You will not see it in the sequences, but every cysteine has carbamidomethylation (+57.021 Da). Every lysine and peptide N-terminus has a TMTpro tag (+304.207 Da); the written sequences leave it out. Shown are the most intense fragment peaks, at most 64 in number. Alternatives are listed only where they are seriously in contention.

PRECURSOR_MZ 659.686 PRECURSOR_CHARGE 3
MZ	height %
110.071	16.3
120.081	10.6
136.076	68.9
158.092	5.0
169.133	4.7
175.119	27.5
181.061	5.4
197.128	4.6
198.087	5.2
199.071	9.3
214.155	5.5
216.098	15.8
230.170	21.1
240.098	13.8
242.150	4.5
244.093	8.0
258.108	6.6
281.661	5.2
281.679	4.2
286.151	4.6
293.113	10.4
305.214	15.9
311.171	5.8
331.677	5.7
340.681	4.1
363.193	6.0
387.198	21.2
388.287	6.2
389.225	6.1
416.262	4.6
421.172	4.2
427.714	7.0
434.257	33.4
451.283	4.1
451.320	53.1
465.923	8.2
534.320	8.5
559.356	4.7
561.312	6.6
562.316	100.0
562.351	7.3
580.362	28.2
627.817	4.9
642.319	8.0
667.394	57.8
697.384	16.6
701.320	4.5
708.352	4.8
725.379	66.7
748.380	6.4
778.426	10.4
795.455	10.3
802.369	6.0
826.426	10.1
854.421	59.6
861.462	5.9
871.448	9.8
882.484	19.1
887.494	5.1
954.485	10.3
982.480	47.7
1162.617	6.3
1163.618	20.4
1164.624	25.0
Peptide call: EQYEQLSQSEK
Match probability: 99%
Modifications: only the fixed ones; Formula: C73[13C]14H139N17[15N]4O30; Backbone bonds with an ion: 10 of 10; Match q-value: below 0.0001; Protein match: Partitioning defective 3 homolog (PARD3, Q8TEW0); Position in protein: 364-374; Neutral mass: 1976.036 Da; Stretches of unproven order: none
Fragment assignments: 451.320 [y1] | 580.362 [y2] | 667.394 [y3] | 795.455 [y4] | 882.484 [y5] | 434.257 [b1] | 562.316 [b2] | 725.379 [b3] | 854.421 [b4] | 982.480 [b5] | 562.351 [y2-H2O] | 281.679 [y2-H2O++] | 778.426 [y4-NH3] | 389.225 [y4-H2O++] | 708.352 [b3-NH3] | 534.320 [a2] | 697.384 [a3] | 826.426 [a4] | 954.485 [a5] | 198.087 [internal SQ-H2O] | 214.155 [internal QL-CO] | 216.098 [internal SQ] | 240.098 [internal EQ-H2O] | 242.150 [internal QL] | 258.108 [internal EQ] | 293.113 [internal YE] | 421.172 [internal QYE] | 136.076 [imm(Y)] | 305.214 [intact tag]

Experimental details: The sample was sourced from Homo sapiens. Protease: trypsin. Spectra were acquired by HCD fragmentation; the instrument was Orbitrap Exploris 480.